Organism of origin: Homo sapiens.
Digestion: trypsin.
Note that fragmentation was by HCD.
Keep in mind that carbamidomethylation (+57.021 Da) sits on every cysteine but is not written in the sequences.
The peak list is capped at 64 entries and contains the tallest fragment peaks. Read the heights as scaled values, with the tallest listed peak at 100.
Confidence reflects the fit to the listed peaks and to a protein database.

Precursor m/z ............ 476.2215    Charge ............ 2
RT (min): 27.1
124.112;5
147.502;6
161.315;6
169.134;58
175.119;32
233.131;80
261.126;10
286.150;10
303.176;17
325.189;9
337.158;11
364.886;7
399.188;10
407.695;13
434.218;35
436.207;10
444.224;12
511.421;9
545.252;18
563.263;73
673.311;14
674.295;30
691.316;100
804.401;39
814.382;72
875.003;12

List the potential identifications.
{"M[+15.9949]LQEMQR": "near certain, 99%"}

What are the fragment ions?
y1 175.119, a2 233.131, b2 261.126, y2-17 286.150, y2 303.176, b3-64 325.189, y5-18^2 337.158, y3 434.218, precursor-64^2 444.224, y4-18 545.252, y4 563.263, y5-18 673.311, y5-17 674.295, y5 691.316, y6 804.401

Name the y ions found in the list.
y1, y2, y3, y4, y5 and y6.

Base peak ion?
The ion observed at m/z 691.316 is y5. It represents the last 5 residues (QEMQR), charge 1+.

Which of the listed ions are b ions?
b2.

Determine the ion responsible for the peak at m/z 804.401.
m/z 804.401 represents y6, namely the last 6 residues (LQEMQR), charge 1+.